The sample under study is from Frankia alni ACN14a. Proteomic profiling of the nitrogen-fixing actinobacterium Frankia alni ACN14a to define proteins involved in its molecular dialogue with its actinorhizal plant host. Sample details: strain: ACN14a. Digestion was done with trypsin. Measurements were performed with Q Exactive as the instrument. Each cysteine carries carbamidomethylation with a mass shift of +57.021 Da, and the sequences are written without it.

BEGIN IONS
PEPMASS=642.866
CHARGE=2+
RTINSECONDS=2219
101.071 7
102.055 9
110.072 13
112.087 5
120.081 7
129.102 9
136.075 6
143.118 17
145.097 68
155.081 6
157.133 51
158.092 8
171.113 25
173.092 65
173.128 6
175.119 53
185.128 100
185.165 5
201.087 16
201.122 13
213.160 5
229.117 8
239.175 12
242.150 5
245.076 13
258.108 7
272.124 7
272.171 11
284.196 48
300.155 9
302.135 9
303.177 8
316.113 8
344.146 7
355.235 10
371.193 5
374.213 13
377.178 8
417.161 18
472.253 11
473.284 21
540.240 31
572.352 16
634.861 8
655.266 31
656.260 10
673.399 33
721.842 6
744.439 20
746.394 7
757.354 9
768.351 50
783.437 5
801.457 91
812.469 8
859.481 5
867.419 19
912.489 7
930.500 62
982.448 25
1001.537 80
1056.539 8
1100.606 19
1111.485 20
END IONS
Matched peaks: b2 at 185.128, y9 at 801.457, y11 at 1001.537, int AT-CO at 145.097, int AT at 173.092, y10 at 930.500, y1 at 175.119, a2 at 157.133, b3 at 284.196, y7 at 673.399, int VA at 171.113, y5 at 473.284, y8 at 744.439, y12 at 1100.606, int VA-CO at 143.118, int AE at 201.087, y6 at 572.352, y4 at 374.213, int TV at 201.122, b4 at 355.235, int VAE at 300.155, imm E at 102.055, y3 at 303.177, y1-NH3 at 158.092, int AEG at 258.108, y10-H2O at 912.489, int AT-H2O at 155.081, int TV-CO at 173.128, int LV at 213.160, imm R-NH3 at 112.087, int LV-CO at 185.165
Interpretation: ALVAEGATVVAGAR - firm
Modifications: none
Molecular formula: C55H97N17O18
Monoisotopic mass: 1283.7197 Da
Explained intensity: 69%
Bonds covered: 11 of 13
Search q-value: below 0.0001